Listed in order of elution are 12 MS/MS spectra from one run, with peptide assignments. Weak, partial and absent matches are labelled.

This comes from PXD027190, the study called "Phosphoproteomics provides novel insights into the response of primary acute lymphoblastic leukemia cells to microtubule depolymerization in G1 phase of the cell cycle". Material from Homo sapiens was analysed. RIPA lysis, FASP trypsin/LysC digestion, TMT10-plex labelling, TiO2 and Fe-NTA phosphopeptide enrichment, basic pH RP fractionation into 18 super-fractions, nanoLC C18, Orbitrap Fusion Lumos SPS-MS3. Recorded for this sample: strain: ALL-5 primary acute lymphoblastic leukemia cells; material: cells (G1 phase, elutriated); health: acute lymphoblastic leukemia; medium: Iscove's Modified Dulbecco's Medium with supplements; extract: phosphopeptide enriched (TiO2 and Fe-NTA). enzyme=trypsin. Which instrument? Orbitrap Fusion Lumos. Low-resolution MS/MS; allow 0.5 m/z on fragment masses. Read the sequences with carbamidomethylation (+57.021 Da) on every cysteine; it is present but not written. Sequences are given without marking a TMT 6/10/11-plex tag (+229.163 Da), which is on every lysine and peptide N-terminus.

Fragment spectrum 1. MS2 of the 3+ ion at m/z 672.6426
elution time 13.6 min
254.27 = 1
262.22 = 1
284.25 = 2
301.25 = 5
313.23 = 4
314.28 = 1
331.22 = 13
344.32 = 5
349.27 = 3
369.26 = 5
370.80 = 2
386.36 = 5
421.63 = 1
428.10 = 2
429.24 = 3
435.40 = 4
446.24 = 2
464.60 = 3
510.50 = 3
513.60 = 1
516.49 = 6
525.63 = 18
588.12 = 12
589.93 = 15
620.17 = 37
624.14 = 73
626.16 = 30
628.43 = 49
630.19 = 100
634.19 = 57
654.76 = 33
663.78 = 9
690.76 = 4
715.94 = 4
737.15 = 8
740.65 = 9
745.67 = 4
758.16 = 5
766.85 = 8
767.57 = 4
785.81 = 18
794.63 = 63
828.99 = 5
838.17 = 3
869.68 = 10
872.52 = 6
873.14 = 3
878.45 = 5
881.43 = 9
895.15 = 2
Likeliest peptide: RGPAEESSSWRDS[+79.9663]SR [weak] or RGPAEESSSWRDSS[+79.9663]R [very weak] or RGPAEESS[+79.9663]SWRDSSR [very weak] or RGPAEESSS[+79.9663]WRDSSR [very weak]
Observed mass: 2014.906 Da
Ions assigned (best match): 794.63 is b12++, 654.76 is y11-H3PO4++, 525.63 is y9-H3PO4++ or y13+++, 785.81 is b12-H2O++, 589.93 is y10-H3PO4++, 331.22 is y3-H3PO4+, 869.68 is b6+, 740.65 is b5+, 737.15 is b11++, 766.85 is y14-H3PO4++, 872.52 is b14-H3PO4++, 386.36 is b1+, 828.99 is b13-H3PO4++, 429.24 is y3+, 446.24 is y4-H3PO4+

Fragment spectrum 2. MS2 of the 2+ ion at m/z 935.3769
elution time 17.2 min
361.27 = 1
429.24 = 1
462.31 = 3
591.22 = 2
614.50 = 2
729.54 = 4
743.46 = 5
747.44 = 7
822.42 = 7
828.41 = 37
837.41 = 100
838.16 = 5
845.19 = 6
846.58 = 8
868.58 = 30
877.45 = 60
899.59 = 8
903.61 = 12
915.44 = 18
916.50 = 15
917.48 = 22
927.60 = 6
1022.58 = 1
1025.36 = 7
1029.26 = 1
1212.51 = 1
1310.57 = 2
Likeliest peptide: AQGQES[+79.9663]DSS[+79.9663]ETSVR [weak] or AQGQES[+79.9663]DS[+79.9663]SETSVR [weak]
Observed mass: 1868.739 Da
Ions assigned (best match): 828.41 is y7-NH3+, 747.44 is y7-H3PO4+, 1025.36 is b7+, 927.60 is b7-H3PO4+, 845.19 is y7+, 743.46 is b5+, 462.31 is y4+, 1310.57 is b10-H3PO4+, 614.50 is b4+, 591.22 is y5+, 429.24 is b2+, 361.27 is y3+, 1029.26 is y9-H3PO4+

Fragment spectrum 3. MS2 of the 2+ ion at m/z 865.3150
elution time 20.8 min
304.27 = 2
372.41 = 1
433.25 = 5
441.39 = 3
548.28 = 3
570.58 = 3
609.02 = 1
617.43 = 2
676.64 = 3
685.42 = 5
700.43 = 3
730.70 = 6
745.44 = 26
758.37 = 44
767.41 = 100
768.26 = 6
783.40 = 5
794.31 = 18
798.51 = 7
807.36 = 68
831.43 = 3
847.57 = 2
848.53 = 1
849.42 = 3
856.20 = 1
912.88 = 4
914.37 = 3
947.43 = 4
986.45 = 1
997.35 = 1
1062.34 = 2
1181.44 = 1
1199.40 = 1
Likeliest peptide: AAS[+79.9663]EDMTS[+79.9663]DEER [moderate] or AAS[+79.9663]EDMT[+79.9663]SDEER [very weak]
Observed mass: 1728.615 Da
Ions assigned (best match): 783.40 is b5+, 685.42 is b5-H3PO4+, 433.25 is y3+, 947.43 is y7+, 849.42 is y7-H3PO4+, 914.37 is b6+, 441.39 is b3-H3PO4+, 548.28 is y4+, 1062.34 is y8+, 304.27 is y2+, 617.43 is y5-H3PO4+, 1199.40 is b9-H3PO4+

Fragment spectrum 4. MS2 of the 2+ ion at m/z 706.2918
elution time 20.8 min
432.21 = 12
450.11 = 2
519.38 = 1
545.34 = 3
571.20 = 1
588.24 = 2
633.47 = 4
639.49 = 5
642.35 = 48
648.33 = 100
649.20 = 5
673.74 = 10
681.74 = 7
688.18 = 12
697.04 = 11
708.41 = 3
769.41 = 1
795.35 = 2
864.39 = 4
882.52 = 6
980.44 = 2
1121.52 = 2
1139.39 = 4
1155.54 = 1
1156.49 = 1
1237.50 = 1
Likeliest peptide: SDLYSS[+79.9663]CDR [strong]
Cleavages seen: 6 of 8 | Observed mass: 1410.569 Da
Ions assigned: 432.21 is b2+, 697.04 is prec-H2O++, 882.52 is y7-H3PO4+, 864.39 is b6-H3PO4+, 1139.39 is b8-H3PO4+, 708.41 is b4+, 545.34 is b3+, 450.11 is y3+, 980.44 is y7+, 795.35 is b5+, 769.41 is y6-H3PO4+, 1237.50 is b8+

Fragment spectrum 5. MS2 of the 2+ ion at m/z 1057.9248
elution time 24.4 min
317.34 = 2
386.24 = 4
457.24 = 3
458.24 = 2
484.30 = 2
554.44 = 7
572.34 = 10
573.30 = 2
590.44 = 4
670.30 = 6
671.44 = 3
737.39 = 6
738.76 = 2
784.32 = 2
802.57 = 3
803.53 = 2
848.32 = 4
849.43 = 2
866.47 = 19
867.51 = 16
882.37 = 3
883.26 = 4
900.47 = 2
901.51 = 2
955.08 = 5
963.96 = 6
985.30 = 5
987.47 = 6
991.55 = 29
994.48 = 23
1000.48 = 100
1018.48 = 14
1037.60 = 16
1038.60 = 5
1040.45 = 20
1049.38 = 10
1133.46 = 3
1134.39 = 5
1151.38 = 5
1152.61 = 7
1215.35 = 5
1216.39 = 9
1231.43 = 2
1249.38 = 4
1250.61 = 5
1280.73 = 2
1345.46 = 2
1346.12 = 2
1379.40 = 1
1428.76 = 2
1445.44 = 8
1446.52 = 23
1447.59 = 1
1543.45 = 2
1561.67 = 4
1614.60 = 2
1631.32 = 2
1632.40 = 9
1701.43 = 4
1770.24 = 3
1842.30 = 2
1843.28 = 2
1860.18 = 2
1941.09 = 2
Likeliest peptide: SS[+79.9663]ADTEFSDECTTAER [moderate] or S[+79.9663]SADTEFSDECTTAER [very weak]
Observed mass: 2113.835 Da
Ions assigned (best match): 866.47 is y7+, 572.34 is b4-H3PO4+, 1445.44 is y12+, 670.30 is b4+, 737.39 is y6+, 1215.35 is y10+, 1151.38 is b9-H3PO4+, 1134.39 is b8+, 386.24 is b2-H3PO4+, 848.32 is y7-H2O+, 1249.38 is b9+, 671.44 is b4+ isotope, 457.24 is b3-H3PO4+, 802.57 is b6-H3PO4+, 882.37 is b6-H2O+, 573.30 is b4-H3PO4+ isotope, 1428.76 is y12-NH3+, 900.47 is b6+, 484.30 is b2+, 1280.73 is b10-H3PO4+, 803.53 is b6-H3PO4+ isotope, 1231.43 is b9-H2O+

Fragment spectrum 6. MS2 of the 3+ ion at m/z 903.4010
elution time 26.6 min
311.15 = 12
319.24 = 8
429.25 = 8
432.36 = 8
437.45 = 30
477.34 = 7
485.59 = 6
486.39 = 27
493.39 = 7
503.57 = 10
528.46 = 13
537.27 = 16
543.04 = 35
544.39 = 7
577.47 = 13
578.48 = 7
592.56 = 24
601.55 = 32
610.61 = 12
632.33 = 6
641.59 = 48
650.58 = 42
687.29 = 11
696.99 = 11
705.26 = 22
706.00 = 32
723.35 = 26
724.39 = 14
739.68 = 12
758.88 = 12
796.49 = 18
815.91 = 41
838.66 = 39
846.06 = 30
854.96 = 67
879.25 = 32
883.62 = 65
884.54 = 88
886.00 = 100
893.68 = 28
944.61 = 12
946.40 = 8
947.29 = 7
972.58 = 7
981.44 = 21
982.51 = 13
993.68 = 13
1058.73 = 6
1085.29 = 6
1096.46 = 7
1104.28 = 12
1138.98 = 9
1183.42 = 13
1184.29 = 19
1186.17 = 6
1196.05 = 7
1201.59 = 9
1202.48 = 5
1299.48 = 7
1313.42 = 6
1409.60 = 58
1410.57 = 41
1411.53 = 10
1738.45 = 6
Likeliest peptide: SRSES[+79.9663]DLSQPESDEEGYALSGR [weak] or SRS[+79.9663]ESDLSQPESDEEGYALSGR [very weak] or S[+79.9663]RSESDLSQPESDEEGYALSGR [very weak]
Observed mass: 2707.181 Da
Ions assigned (best match): 1409.60 is y13+, 650.58 is b9++, 1410.57 is y13+ isotope, 543.04 is b7++, 601.55 is b9-H3PO4++, 437.45 is b6-H3PO4++, 486.39 is b6++ or y5-NH3+, 723.35 is y7+, 592.56 is y11++, 705.26 is y13++ or y7-H2O+, 981.44 is y9+, 537.27 is b8-H3PO4++, 724.39 is y7+ isotope, 982.51 is y9+ isotope, 993.68 is b15++, 1183.42 is y11+, 944.61 is b15-H3PO4++, 1201.59 is b9-H3PO4+, 1138.98 is b18++, 432.36 is y4+, 319.24 is y3+, 1096.46 is y10+, 1299.48 is b9+, 1202.48 is b9-H3PO4+ isotope

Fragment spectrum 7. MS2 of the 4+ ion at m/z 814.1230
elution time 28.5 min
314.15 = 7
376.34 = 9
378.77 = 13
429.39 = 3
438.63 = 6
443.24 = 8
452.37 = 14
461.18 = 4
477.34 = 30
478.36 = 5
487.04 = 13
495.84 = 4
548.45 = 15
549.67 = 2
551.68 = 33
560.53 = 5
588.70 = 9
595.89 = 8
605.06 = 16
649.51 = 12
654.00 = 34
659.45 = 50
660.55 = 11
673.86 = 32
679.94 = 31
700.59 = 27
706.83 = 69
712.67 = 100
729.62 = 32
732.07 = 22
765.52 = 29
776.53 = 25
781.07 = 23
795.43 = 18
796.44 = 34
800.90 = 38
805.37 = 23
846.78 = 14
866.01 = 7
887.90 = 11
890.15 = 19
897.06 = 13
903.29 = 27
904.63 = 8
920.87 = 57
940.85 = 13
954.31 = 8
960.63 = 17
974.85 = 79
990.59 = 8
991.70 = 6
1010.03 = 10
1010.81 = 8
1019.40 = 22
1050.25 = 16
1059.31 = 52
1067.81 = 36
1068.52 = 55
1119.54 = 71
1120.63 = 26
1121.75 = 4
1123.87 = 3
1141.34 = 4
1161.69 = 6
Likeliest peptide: GEGDAPFSEPGTTSTQRPS[+79.9663]S[+79.9663]PETATK [very weak] or GEGDAPFSEPGTTSTQRPSS[+79.9663]PET[+79.9663]ATK [very weak] or GEGDAPFSEPGTTS[+79.9663]TQRPSS[+79.9663]PETATK [very weak] or GEGDAPFSEPGT[+79.9663]TSTQRPSS[+79.9663]PETATK [very weak]
Observed mass: 3252.463 Da
Ions assigned (best match): 712.67 is y17+++, 974.85 is b17++, 1119.54 is b9+, 659.45 is b5+, 1067.81 is y17++, 654.00 is y9++, 729.62 is b13-H2O++, 679.94 is y16+++ or y17-H3PO4+++, 477.34 is y2+, 903.29 is b7+, 1120.63 is b9+ isotope, 1019.40 is y16++ or y17-H3PO4++, 732.07 is y10++, 890.15 is y13++, 548.45 is y3+, 940.85 is y14++ or y24-H2O+++, 649.51 is y4+, 660.55 is b5+ isotope, 376.34 is y1+, 990.59 is b8+, 866.01 is y21+++, 991.70 is b8+ isotope, 478.36 is y2+ isotope, 1141.34 is b20-H3PO4++, 495.84 is b8++

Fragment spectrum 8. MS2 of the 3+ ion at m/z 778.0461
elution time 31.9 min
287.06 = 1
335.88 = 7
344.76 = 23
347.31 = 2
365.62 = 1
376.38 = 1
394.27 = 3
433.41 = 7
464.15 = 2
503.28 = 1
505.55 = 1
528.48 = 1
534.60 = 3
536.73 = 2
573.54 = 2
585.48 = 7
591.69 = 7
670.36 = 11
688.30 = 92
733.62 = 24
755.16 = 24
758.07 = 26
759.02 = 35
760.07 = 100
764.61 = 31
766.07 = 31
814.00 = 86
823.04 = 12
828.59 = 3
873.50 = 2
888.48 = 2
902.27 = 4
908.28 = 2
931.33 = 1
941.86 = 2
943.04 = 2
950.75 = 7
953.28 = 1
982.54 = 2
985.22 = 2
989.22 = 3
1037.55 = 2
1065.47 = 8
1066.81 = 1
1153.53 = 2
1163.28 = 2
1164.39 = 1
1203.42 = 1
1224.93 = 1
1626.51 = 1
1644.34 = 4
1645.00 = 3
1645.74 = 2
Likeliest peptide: NLATS[+79.9663]ADT[+79.9663]PPSTVPGTGK [moderate] or NLAT[+79.9663]SADT[+79.9663]PPSTVPGTGK [very weak]
Observed mass: 2331.116 Da
Ions assigned (best match): 760.07 is y13-H2O++, 688.30 is y5+, 814.00 is b13-H2O++, 764.61 is b12-H2O++, 733.62 is y12++, 344.76 is y5++, 670.36 is b10-H2O++, 1065.47 is b8-H3PO4+, 591.69 is y4+, 433.41 is y2+, 585.48 is y10++, 950.75 is b16++, 394.27 is y6++, 1645.00 is b13+, 534.60 is y3+, 573.54 is y4-H2O+

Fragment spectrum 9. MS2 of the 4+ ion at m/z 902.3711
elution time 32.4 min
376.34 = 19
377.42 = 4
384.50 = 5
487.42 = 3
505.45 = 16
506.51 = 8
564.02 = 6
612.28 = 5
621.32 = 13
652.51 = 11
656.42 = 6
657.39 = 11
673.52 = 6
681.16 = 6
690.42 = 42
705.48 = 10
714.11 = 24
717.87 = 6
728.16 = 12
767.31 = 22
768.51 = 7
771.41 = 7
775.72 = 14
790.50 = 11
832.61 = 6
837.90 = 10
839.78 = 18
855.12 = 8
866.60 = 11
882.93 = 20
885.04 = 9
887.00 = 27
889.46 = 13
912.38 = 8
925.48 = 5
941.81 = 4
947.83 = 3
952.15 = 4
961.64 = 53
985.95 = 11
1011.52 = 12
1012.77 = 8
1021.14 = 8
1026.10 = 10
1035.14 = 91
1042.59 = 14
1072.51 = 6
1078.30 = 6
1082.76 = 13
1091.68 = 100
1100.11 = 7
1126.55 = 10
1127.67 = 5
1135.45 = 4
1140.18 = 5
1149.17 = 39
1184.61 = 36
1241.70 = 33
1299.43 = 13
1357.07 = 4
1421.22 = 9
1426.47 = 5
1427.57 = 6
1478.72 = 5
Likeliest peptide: SQLDDHPES[+79.9663]DDEENFIDANDDEDM[+15.9949]EK [very strong]
Cleavages seen: 10 of 25 | Observed mass: 3605.455 Da
Ions assigned: 714.11 is y10++, 767.31 is y4+, 376.34 is y1+, 839.78 is b12++, 505.45 is y2+, 1011.52 is y6+, 652.51 is y3+, 790.50 is b12-H3PO4++, 1126.55 is y7+, 1021.14 is y15-H2O++, 855.12 is b13-H3PO4++, 912.38 is b14-H3PO4++, 771.41 is b5-NH3+, 673.52 is b4+, 564.02 is y7++, 925.48 is b6+, 1426.47 is y10+, 384.50 is y4++, 1127.67 is y7+ isotope, 377.42 is y1+ isotope, 1135.45 is b18-H3PO4++, 487.42 is y2-H2O+

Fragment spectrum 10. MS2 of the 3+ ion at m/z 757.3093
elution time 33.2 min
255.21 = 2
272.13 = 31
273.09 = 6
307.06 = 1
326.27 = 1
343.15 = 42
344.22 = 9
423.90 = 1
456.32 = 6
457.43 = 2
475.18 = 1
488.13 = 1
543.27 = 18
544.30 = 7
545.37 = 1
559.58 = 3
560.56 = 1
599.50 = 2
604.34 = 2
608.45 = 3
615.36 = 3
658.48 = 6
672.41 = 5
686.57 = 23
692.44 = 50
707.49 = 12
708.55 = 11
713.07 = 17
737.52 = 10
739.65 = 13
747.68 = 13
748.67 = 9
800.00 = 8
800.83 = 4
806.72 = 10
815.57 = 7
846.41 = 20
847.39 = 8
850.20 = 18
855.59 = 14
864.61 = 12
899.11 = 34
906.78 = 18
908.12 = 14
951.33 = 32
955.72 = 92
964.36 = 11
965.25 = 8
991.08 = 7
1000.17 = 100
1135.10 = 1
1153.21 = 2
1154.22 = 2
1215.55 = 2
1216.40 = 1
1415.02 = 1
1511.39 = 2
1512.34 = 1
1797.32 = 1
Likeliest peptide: MNEEISS[+79.9663]DS[+79.9663]ESESLAPR [weak] or MNEEIS[+79.9663]SDS[+79.9663]ESESLAPR [very weak] or MNEEISS[+79.9663]DSES[+79.9663]ESLAPR [very weak] or MNEEIS[+79.9663]S[+79.9663]DSESESLAPR [very weak]
Observed mass: 2268.906 Da
Ions assigned (best match): 1000.17 is b15++, 955.72 is y16++, 343.15 is y3+, 899.11 is b13-H2O++, 951.33 is b15-H3PO4++, 272.13 is y2+, 846.41 is b5+, 906.78 is y16-H3PO4++, 543.27 is y5+, 713.07 is y12++, 908.12 is b13++, 855.59 is b12-H2O++, 747.68 is b10-H2O++ or b10-NH3++, 707.49 is b10-H3PO4++, 864.61 is b12++, 964.36 is b14++, 847.39 is b5+ isotope, 800.00 is b11++, 544.30 is y5+ isotope, 991.08 is b15-H2O++, 815.57 is b12-H3PO4++, 456.32 is y4+, 672.41 is y6+, 608.45 is b8++, 559.58 is b8-H3PO4++, 604.34 is b3+, 1511.39 is b10+, 1215.55 is b8+, 457.43 is y4+ isotope, 1512.34 is b10+ isotope, 1216.40 is b8+ isotope, 475.18 is b2+

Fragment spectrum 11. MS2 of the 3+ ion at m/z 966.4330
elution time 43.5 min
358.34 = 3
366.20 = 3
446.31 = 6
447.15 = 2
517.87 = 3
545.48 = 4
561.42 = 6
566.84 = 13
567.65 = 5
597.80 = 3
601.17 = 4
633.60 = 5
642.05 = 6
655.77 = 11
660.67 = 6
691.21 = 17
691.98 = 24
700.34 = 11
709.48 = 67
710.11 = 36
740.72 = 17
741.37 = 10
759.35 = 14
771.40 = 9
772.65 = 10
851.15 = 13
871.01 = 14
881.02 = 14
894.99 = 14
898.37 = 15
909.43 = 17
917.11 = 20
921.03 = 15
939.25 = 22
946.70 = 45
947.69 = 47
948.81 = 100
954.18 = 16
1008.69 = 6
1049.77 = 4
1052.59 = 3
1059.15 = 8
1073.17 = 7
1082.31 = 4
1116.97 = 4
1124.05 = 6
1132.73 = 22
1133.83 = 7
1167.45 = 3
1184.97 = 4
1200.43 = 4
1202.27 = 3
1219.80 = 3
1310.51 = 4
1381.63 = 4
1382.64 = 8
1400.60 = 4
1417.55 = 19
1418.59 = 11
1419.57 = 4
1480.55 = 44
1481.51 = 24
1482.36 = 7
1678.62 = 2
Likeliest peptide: QPS[+79.9663]EEDEWAVPTSPPS[+79.9663]PEVGTIR [strong] or QPS[+79.9663]EEDEWAVPTS[+79.9663]PPSPEVGTIR [very weak]
Cleavages seen: 9 of 22 | Observed mass: 2896.277 Da
Ions assigned (best match): 709.48 is y13++, 1480.55 is b10+, 710.11 is y14-H3PO4++, 1481.51 is b10+ isotope, 1132.73 is y10+, 1417.55 is y13+, 691.21 is b9++, 740.72 is b11-H3PO4++ or b10++, 759.35 is y14++, 566.84 is y10++, 700.34 is y13-H2O++, 1418.59 is y13+ isotope, 655.77 is b8++, 771.40 is y7+, 1382.64 is b10-H3PO4+, 1133.83 is y10+ isotope, 561.42 is y11-H3PO4++, 446.31 is y4+, 1400.60 is y13-NH3+, 545.48 is y5+, 1381.63 is b9+, 1310.51 is b8+, 358.34 is b1+, 517.87 is y10-H3PO4++, 1678.62 is b12+

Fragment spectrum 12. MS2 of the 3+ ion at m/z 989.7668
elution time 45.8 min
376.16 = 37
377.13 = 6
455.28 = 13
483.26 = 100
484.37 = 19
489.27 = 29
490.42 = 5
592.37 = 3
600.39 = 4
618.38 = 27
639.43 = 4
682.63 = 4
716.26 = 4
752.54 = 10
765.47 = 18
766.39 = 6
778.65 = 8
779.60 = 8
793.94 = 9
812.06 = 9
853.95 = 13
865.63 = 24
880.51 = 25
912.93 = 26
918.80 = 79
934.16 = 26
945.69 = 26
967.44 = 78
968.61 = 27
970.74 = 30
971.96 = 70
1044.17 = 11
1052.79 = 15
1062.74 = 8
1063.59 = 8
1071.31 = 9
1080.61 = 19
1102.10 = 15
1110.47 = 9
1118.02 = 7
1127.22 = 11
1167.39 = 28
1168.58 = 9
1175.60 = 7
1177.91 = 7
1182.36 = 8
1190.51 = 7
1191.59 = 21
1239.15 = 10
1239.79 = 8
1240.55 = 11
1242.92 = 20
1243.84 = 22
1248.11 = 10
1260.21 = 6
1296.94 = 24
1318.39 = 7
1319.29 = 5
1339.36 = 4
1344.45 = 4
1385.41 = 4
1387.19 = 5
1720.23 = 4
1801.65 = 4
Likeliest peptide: GPVPGDLS[+79.9663]QTS[+79.9663]EDQSLSDFEISNR [very weak] or GPVPGDLS[+79.9663]QTSEDQS[+79.9663]LSDFEISNR [very weak] or GPVPGDLS[+79.9663]QT[+79.9663]SEDQSLSDFEISNR [very weak] or GPVPGDLSQTS[+79.9663]EDQS[+79.9663]LSDFEISNR [very weak]
Observed mass: 2966.279 Da
Ions assigned (best match): 483.26 is b3+, 967.44 is y8+, 376.16 is y3+, 489.27 is y4+, 1167.39 is y10+, 618.38 is y5+, 880.51 is y7+, 865.63 is b7+, 1296.94 is b21++, 1242.92 is y21++, 1080.61 is y9+, 484.37 is b3+ isotope, 765.47 is y6+, 1102.10 is b18++, 455.28 is a3+, 853.95 is y14++, 752.54 is b6+, 1168.58 is y10+ isotope, 1062.74 is b9-H3PO4+ or y9-H2O+, 1175.60 is b19++, 766.39 is y6+ isotope, 377.13 is y3+ isotope, 490.42 is y4+ isotope, 600.39 is y5-H2O+